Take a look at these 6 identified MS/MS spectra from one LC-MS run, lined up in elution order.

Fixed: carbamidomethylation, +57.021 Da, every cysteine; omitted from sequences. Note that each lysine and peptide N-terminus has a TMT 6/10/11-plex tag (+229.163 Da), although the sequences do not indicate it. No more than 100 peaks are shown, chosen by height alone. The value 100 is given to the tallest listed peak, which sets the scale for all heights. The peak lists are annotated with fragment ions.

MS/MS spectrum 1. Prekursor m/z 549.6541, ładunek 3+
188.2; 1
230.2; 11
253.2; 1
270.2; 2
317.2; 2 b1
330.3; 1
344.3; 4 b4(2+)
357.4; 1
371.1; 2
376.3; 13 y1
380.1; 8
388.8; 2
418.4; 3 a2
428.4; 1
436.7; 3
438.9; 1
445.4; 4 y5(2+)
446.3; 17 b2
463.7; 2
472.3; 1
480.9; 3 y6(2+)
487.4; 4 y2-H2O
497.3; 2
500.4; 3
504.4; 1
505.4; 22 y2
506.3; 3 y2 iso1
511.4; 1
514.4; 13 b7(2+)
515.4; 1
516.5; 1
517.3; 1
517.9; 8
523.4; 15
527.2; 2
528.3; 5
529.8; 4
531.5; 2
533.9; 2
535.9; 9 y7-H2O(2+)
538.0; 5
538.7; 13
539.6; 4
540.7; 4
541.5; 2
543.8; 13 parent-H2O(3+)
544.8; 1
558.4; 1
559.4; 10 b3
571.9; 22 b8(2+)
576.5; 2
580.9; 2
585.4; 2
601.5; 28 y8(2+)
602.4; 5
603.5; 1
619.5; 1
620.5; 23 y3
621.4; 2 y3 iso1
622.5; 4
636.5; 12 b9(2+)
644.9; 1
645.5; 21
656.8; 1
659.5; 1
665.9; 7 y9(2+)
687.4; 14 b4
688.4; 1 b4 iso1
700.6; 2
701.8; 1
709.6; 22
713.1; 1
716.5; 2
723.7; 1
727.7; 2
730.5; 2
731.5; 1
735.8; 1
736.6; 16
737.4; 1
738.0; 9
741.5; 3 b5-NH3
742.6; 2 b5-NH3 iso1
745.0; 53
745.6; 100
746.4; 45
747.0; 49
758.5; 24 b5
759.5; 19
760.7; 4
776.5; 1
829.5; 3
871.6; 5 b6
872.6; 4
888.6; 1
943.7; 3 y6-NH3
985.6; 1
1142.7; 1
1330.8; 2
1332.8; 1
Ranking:
1. SELQAIRDEK - firm, 99%
Mass error: -0.0 ppm
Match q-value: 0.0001
Order not shown by the fragments: none

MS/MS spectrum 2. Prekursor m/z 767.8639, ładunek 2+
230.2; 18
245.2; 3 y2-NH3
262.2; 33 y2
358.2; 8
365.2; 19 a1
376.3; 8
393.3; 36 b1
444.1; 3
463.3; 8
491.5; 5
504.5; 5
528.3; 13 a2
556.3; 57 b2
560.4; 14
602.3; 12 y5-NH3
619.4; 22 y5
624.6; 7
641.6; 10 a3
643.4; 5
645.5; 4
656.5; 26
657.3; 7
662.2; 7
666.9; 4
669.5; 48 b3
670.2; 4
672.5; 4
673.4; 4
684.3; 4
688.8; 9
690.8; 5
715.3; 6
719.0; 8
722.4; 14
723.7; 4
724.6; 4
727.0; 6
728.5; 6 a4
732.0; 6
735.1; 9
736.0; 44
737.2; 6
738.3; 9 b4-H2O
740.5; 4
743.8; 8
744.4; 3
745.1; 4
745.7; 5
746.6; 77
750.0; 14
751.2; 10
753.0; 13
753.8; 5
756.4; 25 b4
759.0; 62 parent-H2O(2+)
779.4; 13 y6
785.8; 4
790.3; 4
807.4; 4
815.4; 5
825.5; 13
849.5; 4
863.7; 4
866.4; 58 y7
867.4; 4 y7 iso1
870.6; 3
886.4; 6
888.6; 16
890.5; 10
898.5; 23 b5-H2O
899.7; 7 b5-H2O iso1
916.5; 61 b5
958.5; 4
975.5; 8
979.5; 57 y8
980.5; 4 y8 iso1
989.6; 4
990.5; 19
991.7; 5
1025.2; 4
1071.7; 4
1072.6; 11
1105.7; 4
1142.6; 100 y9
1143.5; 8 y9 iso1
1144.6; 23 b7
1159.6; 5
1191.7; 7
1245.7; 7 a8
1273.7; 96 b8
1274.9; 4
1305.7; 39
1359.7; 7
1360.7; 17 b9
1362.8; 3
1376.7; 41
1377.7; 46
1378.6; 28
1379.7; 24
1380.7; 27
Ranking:
1. YYLSCPMESR - firm, 99%
Mass error: -1.7 ppm
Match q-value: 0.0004
Order not shown by the fragments: P6-M7

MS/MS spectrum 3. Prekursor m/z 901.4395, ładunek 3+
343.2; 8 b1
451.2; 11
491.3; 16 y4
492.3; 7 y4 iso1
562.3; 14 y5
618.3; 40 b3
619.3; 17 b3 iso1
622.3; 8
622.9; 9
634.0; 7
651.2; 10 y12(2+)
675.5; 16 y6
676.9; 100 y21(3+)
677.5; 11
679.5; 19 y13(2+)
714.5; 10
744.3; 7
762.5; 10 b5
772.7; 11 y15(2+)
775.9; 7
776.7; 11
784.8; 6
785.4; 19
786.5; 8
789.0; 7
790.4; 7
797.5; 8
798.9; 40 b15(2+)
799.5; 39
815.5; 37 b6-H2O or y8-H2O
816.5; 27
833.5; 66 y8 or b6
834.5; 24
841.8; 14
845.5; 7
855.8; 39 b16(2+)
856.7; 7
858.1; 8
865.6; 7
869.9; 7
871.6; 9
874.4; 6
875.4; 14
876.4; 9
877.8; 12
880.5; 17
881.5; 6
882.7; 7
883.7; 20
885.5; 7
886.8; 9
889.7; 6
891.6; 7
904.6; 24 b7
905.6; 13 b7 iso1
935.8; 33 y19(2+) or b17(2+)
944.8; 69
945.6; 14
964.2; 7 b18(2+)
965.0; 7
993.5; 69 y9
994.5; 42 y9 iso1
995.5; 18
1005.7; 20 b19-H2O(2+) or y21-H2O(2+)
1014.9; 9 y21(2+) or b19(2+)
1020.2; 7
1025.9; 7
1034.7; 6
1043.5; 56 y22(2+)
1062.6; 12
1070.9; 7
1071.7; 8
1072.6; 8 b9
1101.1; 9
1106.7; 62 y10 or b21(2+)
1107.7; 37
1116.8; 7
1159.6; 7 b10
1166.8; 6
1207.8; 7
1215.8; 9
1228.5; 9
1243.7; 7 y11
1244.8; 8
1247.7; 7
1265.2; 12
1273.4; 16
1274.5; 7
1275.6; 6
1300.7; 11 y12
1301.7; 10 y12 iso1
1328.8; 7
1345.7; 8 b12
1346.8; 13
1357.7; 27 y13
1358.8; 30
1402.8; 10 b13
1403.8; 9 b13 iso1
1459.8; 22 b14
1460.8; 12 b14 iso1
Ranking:
1. LCDGSAAPASSVGGHLCGTLAGCVR - firm, 99%
Mass error: +1.1 ppm
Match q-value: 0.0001
Order not shown by the fragments: C2-D3, P8-A9, S11-V12, C17-G18, G22-R25

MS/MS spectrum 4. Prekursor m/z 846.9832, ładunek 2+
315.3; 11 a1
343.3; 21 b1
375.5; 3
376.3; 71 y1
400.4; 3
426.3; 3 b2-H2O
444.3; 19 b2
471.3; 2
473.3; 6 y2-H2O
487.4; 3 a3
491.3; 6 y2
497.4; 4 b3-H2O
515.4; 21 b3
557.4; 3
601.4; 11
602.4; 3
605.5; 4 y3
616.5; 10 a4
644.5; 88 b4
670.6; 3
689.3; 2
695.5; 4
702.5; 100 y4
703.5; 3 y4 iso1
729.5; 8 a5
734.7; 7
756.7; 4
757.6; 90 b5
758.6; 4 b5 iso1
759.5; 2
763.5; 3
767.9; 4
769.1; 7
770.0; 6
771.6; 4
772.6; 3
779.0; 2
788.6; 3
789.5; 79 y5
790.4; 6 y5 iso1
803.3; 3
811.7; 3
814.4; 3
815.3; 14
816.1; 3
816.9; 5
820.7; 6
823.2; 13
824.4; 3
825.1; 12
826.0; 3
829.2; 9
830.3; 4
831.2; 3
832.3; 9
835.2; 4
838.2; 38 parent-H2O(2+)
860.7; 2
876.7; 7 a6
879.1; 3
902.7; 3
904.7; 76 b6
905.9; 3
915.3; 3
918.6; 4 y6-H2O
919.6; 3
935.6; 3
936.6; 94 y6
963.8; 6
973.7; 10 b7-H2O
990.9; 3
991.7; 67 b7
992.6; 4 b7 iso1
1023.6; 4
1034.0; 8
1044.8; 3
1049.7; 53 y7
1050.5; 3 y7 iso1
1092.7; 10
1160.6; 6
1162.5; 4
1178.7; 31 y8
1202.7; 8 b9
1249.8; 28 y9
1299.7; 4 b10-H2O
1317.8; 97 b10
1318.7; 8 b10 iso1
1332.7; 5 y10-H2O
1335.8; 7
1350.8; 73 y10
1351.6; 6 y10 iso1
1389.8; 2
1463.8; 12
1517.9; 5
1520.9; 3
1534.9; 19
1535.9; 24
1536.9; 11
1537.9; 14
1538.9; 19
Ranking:
1. ITAEIFSPNDK - firm, 99%
Mass error: +1.1 ppm
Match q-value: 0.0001
Order not shown by the fragments: none

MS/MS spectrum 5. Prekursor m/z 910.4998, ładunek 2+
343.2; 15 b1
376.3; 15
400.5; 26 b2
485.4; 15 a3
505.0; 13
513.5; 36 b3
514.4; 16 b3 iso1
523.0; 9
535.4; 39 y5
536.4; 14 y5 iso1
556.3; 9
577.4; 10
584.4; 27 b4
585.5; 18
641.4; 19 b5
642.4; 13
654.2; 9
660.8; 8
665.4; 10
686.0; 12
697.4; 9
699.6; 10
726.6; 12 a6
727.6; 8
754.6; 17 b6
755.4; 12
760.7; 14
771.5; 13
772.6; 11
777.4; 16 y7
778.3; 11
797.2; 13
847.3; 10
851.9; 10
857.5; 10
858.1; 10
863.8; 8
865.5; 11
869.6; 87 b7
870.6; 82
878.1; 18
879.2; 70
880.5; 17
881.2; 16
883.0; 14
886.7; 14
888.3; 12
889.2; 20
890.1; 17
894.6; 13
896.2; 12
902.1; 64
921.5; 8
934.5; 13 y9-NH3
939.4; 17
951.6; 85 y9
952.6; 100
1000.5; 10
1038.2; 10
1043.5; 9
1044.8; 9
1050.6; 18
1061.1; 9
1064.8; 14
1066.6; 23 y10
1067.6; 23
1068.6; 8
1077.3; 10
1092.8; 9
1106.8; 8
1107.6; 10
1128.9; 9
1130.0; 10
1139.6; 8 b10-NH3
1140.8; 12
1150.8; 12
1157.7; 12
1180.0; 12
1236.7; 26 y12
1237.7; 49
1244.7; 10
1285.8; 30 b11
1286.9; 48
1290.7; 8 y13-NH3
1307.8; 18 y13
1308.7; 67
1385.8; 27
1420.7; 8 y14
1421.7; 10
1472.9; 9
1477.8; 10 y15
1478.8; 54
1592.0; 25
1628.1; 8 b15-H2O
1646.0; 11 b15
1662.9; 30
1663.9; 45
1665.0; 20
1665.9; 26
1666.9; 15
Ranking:
1. LGLAGIDSSLEVSSSR - firm, 99%
Mass error: -2.2 ppm
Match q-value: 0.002
Order not shown by the fragments: L10-E11, V12-S15

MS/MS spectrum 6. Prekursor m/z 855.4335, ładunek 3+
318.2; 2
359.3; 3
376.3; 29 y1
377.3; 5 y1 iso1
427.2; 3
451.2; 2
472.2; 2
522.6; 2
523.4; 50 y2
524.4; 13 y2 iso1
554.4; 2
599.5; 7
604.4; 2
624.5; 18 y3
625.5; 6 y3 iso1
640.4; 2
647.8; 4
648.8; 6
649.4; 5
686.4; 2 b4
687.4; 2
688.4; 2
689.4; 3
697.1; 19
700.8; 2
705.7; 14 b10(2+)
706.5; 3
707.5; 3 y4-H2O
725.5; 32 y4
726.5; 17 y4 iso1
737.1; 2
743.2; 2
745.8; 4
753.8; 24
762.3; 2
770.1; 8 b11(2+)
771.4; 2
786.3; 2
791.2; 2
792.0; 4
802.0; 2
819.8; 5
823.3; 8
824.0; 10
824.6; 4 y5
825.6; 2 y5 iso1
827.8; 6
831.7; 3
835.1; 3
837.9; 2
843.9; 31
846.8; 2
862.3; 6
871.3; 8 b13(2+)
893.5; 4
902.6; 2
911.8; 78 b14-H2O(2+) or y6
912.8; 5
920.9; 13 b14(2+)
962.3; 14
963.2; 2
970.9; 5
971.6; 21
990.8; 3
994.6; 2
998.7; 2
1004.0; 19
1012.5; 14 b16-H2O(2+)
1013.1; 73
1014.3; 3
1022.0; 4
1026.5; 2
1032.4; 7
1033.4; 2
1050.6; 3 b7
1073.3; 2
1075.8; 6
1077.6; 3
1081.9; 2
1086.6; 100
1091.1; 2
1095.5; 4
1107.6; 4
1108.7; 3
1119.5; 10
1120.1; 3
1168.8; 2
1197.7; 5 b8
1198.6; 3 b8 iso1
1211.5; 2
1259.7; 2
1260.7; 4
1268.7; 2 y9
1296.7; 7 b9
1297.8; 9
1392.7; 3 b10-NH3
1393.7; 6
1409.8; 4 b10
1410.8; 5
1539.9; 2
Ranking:
1. EPDDYSNFVIEDSVTTFK - firm, 99%
Mass error: +2.0 ppm
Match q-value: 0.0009
Order not shown by the fragments: E1-D4, Y5-N7, D12-S13

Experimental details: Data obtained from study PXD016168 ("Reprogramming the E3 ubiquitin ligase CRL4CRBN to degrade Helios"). Biological source: Homo sapiens. The sample: run type: fraction series; strain: Jurkat; material: cells; health: T-cell acute lymphoblastic leukemia cell line; time: 4 hours; tmt channels: vehicle (DMSO) x3, ALV1 1 µM, ALV2 1 µM; fraction: 17. The peptides result from digestion with trypsin. The peptide ions were fragmented by CID; the mass spectrometer was Orbitrap Fusion Lumos. Expect fragment mass errors of up to 0.5 m/z.